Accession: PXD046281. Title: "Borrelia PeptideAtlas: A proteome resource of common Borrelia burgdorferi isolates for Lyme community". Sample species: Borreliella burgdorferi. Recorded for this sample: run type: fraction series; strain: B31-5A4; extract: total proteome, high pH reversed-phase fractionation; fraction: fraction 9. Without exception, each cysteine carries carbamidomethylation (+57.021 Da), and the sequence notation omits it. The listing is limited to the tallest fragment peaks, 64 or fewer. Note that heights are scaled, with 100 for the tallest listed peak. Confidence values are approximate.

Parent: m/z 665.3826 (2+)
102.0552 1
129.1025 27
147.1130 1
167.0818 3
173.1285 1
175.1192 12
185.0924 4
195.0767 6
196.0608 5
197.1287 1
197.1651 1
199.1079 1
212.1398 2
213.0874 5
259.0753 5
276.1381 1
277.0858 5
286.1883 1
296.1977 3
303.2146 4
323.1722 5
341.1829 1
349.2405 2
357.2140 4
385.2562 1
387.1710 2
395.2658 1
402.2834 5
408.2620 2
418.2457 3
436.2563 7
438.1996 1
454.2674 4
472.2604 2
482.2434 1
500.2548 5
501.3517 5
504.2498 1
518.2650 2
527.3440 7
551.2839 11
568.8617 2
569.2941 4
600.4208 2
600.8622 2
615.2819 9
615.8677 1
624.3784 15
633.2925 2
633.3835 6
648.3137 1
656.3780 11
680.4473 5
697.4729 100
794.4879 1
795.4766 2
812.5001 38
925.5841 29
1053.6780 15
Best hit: EM(+15.99)KLDPVVVKR [0.99]
Mods: oxidation on M2 | Elemental formula: C58H104N16O17S | Precursor error: +1.5 ppm | Explained intensity: 75% | Observed mass: 1328.751 Da | Order not fixed by the main ion series: none
What each peak is:
m/z 102.0552: a1
m/z 175.1192: y1
m/z 197.1287: internal-PV
m/z 213.0874: b2-CH4SO
m/z 259.0753: b2-H2O
m/z 276.1381: internal-M(+15.99)K
m/z 277.0858: b2
m/z 286.1883: y2-NH3
m/z 296.1977: internal-PVV
m/z 303.2146: y2
m/z 341.1829: b3-CH4SO
m/z 349.2405: y6²⁺
m/z 357.2140: internal-KLD
m/z 385.2562: y3-NH3
m/z 387.1710: b3-H2O
m/z 395.2658: internal-PVVV
m/z 402.2834: y3
m/z 454.2674: b4-CH4SO
m/z 500.2548: b4-H2O
m/z 501.3517: y4
m/z 504.2498: internal-M(+15.99)KLD
m/z 518.2650: b4
m/z 527.3440: y9²⁺
m/z 568.8617: y10-CH4SO²⁺
m/z 569.2941: b5-CH4SO
m/z 600.4208: y5
m/z 600.8622: y10²⁺
m/z 615.2819: b5-H2O
m/z 633.2925: b5
m/z 633.3835: prec-CH4SO²⁺
m/z 656.3780: prec-H2O²⁺
m/z 680.4473: y6-NH3
m/z 697.4729: y6
m/z 794.4879: y7-H2O
m/z 795.4766: y7-NH3
m/z 812.5001: y7
m/z 925.5841: y8
m/z 1053.6780: y9